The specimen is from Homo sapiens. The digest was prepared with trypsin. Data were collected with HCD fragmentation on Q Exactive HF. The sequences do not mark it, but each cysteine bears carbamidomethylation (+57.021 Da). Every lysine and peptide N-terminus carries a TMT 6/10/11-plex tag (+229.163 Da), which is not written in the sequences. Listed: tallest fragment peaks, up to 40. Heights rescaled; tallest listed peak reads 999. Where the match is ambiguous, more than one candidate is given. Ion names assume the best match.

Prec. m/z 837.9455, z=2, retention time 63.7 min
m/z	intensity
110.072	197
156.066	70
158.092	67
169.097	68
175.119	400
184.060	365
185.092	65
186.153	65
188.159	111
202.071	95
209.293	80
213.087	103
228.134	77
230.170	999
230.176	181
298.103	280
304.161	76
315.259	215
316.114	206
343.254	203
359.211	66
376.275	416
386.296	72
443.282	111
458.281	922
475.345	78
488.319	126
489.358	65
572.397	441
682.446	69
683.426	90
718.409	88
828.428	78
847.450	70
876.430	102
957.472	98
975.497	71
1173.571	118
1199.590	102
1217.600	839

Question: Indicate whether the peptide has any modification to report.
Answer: Yes, list deamidation on Q9.

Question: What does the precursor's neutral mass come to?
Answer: Take the m/z, subtract 1.00728, multiply what remains by 2, and you get 1673.876 Da.

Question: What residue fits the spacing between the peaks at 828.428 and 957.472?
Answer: The step is 129.044; glutamate (E) has residue mass 129.043 and matches it.

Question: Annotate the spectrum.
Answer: 230.170 is intact tag, 458.281 is b2, 1217.600 is y11, 175.119 is y1, 315.259 is a1, 343.254 is b1, 488.319 is y4, 213.087 is internal DP, 1199.590 is y11-H2O, 957.472 is b7, 718.409 is y6, 828.428 is b6, 847.450 is y7, 158.092 is y1-NH3, 185.092 is internal DP-CO

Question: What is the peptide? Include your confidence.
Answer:
1. LDPGSEETQ(+0.98)TLVR, 0.98

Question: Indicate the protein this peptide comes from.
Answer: Elongation factor 1-gamma (EEF1G, P26641), residues 402 to 414.

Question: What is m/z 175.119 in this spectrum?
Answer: m/z: 175.119 | Ion: y1 | Description: the last residue (R), charge 1+